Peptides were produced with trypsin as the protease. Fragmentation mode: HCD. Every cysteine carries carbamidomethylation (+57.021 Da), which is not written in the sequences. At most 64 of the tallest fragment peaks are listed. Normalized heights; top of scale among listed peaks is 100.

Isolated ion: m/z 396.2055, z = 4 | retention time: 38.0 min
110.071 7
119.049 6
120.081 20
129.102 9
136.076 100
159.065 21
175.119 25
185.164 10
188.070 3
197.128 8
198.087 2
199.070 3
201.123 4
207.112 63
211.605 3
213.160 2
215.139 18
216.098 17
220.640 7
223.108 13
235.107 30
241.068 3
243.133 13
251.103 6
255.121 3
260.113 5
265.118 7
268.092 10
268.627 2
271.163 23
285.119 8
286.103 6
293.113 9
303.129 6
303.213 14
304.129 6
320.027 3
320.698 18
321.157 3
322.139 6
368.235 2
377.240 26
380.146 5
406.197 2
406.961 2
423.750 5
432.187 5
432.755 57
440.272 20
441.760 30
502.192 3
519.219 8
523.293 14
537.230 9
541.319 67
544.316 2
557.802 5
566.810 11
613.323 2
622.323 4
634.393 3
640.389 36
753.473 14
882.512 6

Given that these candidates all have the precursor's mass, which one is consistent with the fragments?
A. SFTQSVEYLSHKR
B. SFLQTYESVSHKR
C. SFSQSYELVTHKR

C fits best. The number of matched b and y ions is 7 for A, 5 for B and 17 for C.

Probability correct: 0.99
Assigned peaks: 110.07 = imm. H, 120.08 = imm. F, 136.08 = imm. Y, 175.12 = y1, 185.16 = internal LV-28, 198.09 = internal SQ-18, 201.12 = internal VT, 207.11 = a2, 213.16 = internal LV, 215.14 = internal EL-28, 216.10 = internal SQ, 220.64 = y3^2, 223.11 = internal SY-28, 235.11 = b2, 243.13 = internal EL, 251.10 = internal SY, 265.12 = internal YE-28, 271.16 = y4^2, 285.12 = internal SQS-18, 293.11 = internal YE, 303.13 = internal SQS, 303.21 = y2, 304.13 = b3-18, 320.70 = y5^2, 322.14 = b3, 368.24 = y6-18^2, 377.24 = y6^2, 380.15 = internal SYE, 406.20 = internal YEL, 432.19 = b4-18, 432.76 = y7-18^2, 440.27 = y3, 441.76 = y7^2, 519.22 = b5-18, 523.29 = y8^2, 537.23 = b5, 541.32 = y4, 557.80 = y9-18^2, 566.81 = y9^2, 622.32 = y10-17^2, 640.39 = y5, 753.47 = y6, 882.51 = y7